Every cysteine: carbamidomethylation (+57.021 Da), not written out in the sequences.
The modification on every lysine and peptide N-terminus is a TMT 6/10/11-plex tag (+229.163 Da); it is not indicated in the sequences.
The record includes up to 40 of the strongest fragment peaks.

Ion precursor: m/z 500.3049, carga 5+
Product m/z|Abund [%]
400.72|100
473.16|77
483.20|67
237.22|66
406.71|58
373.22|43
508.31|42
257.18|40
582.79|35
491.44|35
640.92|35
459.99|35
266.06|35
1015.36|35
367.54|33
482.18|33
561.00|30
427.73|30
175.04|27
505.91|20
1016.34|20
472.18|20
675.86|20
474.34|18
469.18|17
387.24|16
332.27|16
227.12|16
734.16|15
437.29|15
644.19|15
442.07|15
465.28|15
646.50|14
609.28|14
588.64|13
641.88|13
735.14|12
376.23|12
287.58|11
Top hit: APAPPAPLAPPAPPAPPALTPK
Match confidence: 90%
PTMs: only the fixed ones
Formula: C114[13C]8H195N25[15N]2O28
Calculated mass: 2496.4874 Da
Mass error: +0.3 ppm
Backbone bonds with an ion: 8 of 21
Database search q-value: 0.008
Taxon: Mus musculus
Stretches of unproven order: A1-A3, P7-A12, P14-L19
Matched peaks: 237.22 (y2++), 287.58 (y3++), 332.27 (b5++), 376.23 (y1), 469.18 (b3), 473.16 (y2), 474.34 (y2 13C), 561.00 (y9++), 609.28 (y10++), 640.92 (b12++), 734.16 (b6), 1015.36 (b9 or y19++)

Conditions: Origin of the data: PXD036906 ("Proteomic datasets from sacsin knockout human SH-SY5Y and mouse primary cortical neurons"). Organism of origin: Mus musculus. The sample was digested using trypsin. Fragmentation method: CID. The fragment scans are low resolution (about ±0.5 m/z).